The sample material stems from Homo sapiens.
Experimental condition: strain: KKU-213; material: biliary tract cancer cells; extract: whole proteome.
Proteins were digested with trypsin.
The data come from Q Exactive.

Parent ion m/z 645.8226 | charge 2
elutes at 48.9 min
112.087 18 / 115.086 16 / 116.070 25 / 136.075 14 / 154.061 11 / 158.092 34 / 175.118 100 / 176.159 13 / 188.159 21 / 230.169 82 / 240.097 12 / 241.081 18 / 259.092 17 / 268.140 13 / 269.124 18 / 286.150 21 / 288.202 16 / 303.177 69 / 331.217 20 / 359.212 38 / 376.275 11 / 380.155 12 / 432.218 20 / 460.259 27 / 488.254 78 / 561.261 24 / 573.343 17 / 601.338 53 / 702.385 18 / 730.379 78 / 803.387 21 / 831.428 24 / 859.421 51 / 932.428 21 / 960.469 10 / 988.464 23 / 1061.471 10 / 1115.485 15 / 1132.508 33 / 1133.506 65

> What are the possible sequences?
[TMT6plex]-EELEEEQR
ID confidence: very strong, 99%

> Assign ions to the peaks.
112.09 immonium R-NH3, 158.09 y(1)-NH3, 175.12 y(1), 230.17 intact tag, 241.08 int. EE-H2O, 259.09 int. EE, 286.15 y(2)-NH3, 303.18 y(2), 331.22 a(1), 359.21 b(1), 432.22 y(3), 460.26 a(2), 488.25 b(2), 561.26 y(4), 573.34 a(3), 601.34 b(3), 702.39 a(4), 730.38 b(4), 803.39 y(6), 831.43 a(5), 859.42 b(5), 932.43 y(7), 960.47 a(6), 988.46 b(6)

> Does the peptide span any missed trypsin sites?
No site was missed.

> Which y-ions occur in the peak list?
y1, y2, y3, y4, y6 and y7.

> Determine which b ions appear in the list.
b1, b2, b3, b4, b5 and b6.